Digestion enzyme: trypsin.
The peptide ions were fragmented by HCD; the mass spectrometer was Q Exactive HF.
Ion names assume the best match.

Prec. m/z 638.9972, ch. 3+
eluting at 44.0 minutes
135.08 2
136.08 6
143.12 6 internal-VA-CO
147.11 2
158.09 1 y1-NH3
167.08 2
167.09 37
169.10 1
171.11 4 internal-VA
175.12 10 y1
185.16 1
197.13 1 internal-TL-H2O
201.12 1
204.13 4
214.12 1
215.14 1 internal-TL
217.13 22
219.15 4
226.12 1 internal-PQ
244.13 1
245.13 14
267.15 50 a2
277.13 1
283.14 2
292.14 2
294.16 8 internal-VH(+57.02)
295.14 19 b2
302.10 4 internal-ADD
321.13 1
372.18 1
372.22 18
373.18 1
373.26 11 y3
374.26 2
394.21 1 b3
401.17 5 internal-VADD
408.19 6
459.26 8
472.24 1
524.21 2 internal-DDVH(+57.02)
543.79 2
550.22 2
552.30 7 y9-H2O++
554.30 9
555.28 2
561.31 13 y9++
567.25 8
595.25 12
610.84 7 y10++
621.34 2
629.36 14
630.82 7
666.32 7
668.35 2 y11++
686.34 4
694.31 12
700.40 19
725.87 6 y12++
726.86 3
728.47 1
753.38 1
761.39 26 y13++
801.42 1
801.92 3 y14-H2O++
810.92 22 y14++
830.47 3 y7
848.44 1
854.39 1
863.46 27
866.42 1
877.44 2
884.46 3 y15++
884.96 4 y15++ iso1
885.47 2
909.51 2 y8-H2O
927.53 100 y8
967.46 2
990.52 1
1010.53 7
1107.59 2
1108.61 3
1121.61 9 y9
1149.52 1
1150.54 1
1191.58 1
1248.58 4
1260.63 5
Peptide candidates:
1) FFVADDVH(+57.02)PQTLDVVR [90%]
Mods: carbamidomethylation on H8 | Elemental formula: C87H131N23O26 | Calculated monoisotopic mass: 1913.9636 Da | Intensity explained: 52% | Cleavages seen: 11 of 15 | Observed mass: 1913.970 Da | Stretches of unproven order: Q10-D13